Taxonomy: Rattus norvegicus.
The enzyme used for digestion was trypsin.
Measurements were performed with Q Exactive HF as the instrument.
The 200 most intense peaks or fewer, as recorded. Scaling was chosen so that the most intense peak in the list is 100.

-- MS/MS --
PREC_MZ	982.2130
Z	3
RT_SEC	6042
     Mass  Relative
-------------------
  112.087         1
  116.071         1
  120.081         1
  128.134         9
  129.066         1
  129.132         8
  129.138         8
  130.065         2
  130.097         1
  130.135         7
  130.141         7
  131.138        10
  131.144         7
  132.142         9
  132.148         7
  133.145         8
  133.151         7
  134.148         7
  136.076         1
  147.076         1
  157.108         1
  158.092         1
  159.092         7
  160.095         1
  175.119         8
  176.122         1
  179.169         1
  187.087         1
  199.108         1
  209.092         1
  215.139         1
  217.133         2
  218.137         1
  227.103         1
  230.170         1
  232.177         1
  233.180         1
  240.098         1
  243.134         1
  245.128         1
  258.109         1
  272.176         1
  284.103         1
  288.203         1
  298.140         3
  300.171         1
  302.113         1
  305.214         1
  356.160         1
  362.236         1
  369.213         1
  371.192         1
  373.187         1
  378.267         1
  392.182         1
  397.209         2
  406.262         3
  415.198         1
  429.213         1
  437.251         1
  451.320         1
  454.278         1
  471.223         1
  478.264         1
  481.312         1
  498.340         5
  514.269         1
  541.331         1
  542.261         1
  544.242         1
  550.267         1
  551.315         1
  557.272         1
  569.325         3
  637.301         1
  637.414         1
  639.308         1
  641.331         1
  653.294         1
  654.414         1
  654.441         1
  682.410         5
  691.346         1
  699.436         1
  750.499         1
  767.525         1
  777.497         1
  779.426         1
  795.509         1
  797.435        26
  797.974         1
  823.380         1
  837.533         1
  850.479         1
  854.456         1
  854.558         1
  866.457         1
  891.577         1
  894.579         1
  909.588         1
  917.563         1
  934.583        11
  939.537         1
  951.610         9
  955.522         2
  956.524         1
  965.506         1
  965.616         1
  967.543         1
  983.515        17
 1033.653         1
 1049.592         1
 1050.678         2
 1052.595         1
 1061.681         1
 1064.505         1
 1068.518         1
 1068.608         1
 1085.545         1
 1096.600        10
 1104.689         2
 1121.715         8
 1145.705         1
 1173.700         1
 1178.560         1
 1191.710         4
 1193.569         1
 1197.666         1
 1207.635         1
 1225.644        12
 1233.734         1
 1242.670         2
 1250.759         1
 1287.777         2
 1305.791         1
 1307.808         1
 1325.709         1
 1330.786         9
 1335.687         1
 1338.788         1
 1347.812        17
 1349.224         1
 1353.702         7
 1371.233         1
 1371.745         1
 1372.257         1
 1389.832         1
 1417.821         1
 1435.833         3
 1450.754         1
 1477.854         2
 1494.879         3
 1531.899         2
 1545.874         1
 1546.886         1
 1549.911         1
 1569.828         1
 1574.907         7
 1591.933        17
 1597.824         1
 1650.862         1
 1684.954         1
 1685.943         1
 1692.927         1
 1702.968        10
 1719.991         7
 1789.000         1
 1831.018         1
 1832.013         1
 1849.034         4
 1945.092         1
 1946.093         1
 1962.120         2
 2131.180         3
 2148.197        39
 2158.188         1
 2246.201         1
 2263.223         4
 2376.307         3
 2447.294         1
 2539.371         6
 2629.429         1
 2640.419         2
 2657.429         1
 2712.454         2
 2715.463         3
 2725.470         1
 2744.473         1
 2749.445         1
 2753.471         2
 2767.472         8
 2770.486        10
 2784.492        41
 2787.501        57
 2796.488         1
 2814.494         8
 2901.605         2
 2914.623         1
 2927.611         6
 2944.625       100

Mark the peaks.
175.119 [y1+], 288.203 [y2+], 498.340 [y4+], 654.441 [y5+], 767.525 [y6+], 854.558 [y7+], 951.610 [y8+], 1050.678 [y9+], 1121.715 [y10+], 1250.759 [y11+], 1347.812 [y12+], 1494.879 [y13+], 1591.933 [y14+], 1719.991 [y15+], 1849.034 [y16+], 1962.120 [y17+], 2148.197 [y18+], 2263.223 [y19+], 2376.307 [y20+], 2539.371 [y21+], 406.262 [b1+], 569.325 [b2+], 682.410 [b3+], 797.435 [b4+], 1096.600 [b6+], 1225.644 [b7+], 1353.702 [b8+], 1450.754 [b9+], 1597.824 [b10+], 2447.294 [b18+], 2657.429 [b20+], 157.108 [y1-H2O+], 158.092 [y1-NH3+], 481.312 [y4-NH3+], 637.414 [y5-NH3+], 750.499 [y6-NH3+], 837.533 [y7-NH3+], 934.583 [y8-NH3+], 1033.653 [y9-NH3+], 1104.689 [y10-NH3+], 1233.734 [y11-NH3+], 1330.786 [y12-NH3+], 1477.854 [y13-NH3+], 1574.907 [y14-NH3+], 1702.968 [y15-NH3+], 1831.018 [y16-H2O+], 1945.092 [y17-NH3+], 2131.180 [y18-NH3+], 2246.201 [y19-NH3+], 551.315 [b2-H2O+], 779.426 [b4-H2O+], 965.506 [b5-H2O+], 1207.635 [b7-H2O+], 1335.687 [b8-H2O+], 2640.419 [b20-NH3+], 2753.471 [b21-NH3+], 378.267 [a1+], 541.331 [a2+], 654.414 [a3+], 1068.608 [a6+], 1325.709 [a8+], 1569.828 [a10+], 2629.429 [a20+], 2944.625 [parent+], 199.108 [int(PE-CO)], 209.092 [int(PE-H2O)], 215.139 [int(LE-CO)], 217.133 [int(PF-CO)], 227.103 [int(PE)], 240.098 [int(EQ-H2O)], 243.134 [int(LE)], 245.128 [int(PF)], 258.109 [int(EQ)], 272.176 [int(WL-CO)], 298.140 [int(PEA)], 300.171 [int(WL)], 302.113 [int(DW)], 371.192 [int(LEQ)], 373.187 [int(QPF)], 392.182 [int(YLD)], 397.209 [int(PEAV)], 415.198 [int(LDW)], 429.213 [int(WLE)], 454.278 [int(PSLR)], 471.223 [int(PFPE)], 542.261 [int(PFPEA)], 544.242 [int(DWLE)], 557.272 [int(WLEQ)], 641.331 [int(PFPEAV)], 112.087 [immonium R-NH3], 120.081 [immonium F], 136.076 [immonium Y], 159.092 [immonium W], 305.214 [tag ion], 128.134 [reporter], 129.132 [reporter], 129.138 [reporter], 130.135 [reporter], 130.141 [reporter], 131.138 [reporter], 131.144 [reporter], 132.142 [reporter], 132.148 [reporter], 133.145 [reporter], 133.151 [reporter], 134.148 [reporter], 160.095 [immonium W isotope], 176.122 [y1+ isotope], 218.137 [int(PF-CO) isotope], 1832.013 [y16-H2O+ isotope], 1946.093 [y17-NH3+ isotope]

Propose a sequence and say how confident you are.
[TMTpro]-TYLDWLEQPFPEAVPSLRPLLR
Confidence: 99%